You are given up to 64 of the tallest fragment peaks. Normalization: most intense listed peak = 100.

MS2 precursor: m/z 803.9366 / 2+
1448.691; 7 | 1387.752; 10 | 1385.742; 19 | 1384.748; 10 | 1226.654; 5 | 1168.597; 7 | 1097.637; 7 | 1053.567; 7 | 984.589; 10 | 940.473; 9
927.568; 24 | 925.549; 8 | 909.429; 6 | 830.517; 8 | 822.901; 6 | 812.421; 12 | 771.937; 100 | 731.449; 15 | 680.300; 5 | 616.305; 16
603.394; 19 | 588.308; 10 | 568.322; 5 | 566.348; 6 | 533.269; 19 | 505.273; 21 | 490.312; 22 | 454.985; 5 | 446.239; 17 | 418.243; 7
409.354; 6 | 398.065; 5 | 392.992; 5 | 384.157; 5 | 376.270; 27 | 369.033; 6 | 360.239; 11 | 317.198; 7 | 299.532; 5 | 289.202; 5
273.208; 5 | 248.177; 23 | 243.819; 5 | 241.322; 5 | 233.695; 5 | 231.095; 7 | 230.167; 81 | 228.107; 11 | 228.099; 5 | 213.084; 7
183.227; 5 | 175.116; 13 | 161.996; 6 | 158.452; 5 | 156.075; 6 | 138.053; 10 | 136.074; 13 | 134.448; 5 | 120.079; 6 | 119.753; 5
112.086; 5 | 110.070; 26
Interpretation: [TMT6plex]-SESM[Oxidation]PVQLNK[TMT6plex], 99%
Formula: C63[13C]8H121N15[15N]2O22S; Theoretical neutral mass: 1605.8802 Da; Precursor mass error: -13.4 ppm; Bond coverage: 9 of 9; Protein's organism: Mus musculus; Order taken from the database: none
Annotated peaks: whole tag (230.167) | a1 (289.202) | b1 (317.198) | y1 (376.270) | a2 (418.243) | b2 (446.239) | y2 (490.312) | a3 (505.273) | b3 (533.269) | y3 (603.394) | b4-CH4SO (616.305) | b4 (680.300) | y4 (731.449) | p-CH4SO 2+ (771.937) | b6-CH4SO (812.421) | y5 (830.517) | y6 (927.568) | b8-CH4SO (1053.567) | y8-CH4SO (1097.637)

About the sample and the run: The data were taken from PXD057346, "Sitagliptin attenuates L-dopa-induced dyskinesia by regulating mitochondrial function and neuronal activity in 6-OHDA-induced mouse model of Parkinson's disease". Sample from Mus musculus. Recorded for this sample: run type: fraction series; material: striatum; mixed conditions: vehicle + L-dopa and sitagliptin + L-dopa; fraction: fraction 01. The proteins underwent trypsin digestion. Which instrument and fragmentation? Orbitrap Exploris 240 and HCD.